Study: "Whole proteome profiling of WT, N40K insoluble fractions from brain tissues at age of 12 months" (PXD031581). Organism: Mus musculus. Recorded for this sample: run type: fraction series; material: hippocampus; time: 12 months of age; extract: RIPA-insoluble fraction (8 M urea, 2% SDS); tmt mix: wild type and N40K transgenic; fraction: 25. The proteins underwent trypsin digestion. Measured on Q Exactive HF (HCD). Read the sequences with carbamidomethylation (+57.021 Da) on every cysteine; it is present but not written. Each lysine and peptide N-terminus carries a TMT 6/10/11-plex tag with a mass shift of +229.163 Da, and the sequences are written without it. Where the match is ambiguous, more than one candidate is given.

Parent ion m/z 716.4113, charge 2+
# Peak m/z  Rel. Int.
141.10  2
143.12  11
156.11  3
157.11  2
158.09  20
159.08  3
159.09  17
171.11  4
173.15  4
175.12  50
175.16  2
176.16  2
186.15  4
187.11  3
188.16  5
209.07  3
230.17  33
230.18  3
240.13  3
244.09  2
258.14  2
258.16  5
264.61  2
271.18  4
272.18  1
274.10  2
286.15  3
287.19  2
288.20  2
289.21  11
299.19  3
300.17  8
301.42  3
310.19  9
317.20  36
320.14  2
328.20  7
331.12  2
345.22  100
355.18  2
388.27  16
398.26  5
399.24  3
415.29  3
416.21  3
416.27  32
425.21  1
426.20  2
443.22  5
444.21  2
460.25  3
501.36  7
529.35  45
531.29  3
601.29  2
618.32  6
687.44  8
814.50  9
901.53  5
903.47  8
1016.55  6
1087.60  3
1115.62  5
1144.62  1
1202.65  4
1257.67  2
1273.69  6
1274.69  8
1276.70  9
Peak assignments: y1 175.12, y2 288.20, y3 345.22, y4 460.25, y5 531.29, y6 618.32, y8 903.47, y9 1016.55, y10 1115.62, b1 317.20, b2 416.27, b3 529.35, b5 814.50, b6 901.53, b8 1087.60, b9 1144.62, y1-18 157.11, y1-17 158.09, y2-17 271.18, y3-17 328.20, y4-17 443.22, y6-17 601.29, b2-18 398.26, a1 289.21, a2 388.27, a3 501.36, internal-GL-28 143.12, internal-SA 159.08, internal-GL 171.11, internal-VS 187.11, internal-VSA-18 240.13, internal-ADG 244.09, internal-VSA 258.14, internal-WV-28 258.16, internal-LW-28 272.18, internal-SAD 274.10, internal-WV 286.15, internal-LW 300.17, internal-SADG 331.12, internal-VLW 399.24, imm(W) 159.09, tag ion 230.17
Best hit: SVLWVSADGLR (99%)
Formula: C62[13C]4H107N16[15N]O18; Monoisotopic mass: 1430.8085 Da; Explained intensity: 84%; Protein match: Numb-like protein (Numbl, O08919); Stretches of unproven order: W4-V5